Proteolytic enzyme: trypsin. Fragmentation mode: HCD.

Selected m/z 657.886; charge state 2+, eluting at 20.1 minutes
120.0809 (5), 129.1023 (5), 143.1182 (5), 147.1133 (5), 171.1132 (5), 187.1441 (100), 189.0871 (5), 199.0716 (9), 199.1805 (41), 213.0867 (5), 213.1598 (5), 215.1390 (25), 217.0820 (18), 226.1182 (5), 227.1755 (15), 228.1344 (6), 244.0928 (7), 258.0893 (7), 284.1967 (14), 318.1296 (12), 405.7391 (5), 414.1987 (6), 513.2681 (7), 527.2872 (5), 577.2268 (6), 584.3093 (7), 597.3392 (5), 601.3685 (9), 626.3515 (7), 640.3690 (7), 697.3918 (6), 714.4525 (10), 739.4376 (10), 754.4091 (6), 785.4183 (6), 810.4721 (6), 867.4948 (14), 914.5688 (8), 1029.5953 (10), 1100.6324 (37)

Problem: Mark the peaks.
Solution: 129.10 y1-H2O, 147.11 y1, 187.14 a2, 199.18 int(LI-CO), 215.14 b2, 227.18 int(LI), 228.13 int(IN), 601.37 y5, 714.45 y6, 914.57 y8, 1029.60 y9, 1100.63 y10

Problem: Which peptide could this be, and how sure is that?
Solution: TIADSLINNLLK (99%)

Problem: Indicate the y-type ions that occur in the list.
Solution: y1, y5, y6, y8, y9 and y10.

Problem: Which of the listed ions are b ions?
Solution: b2.

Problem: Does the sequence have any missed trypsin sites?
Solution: No missed sites.

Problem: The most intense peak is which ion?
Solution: m/z: 187.1441 | Ion: a2 | Description: the first 2 residues (TI), charge 1+, minus CO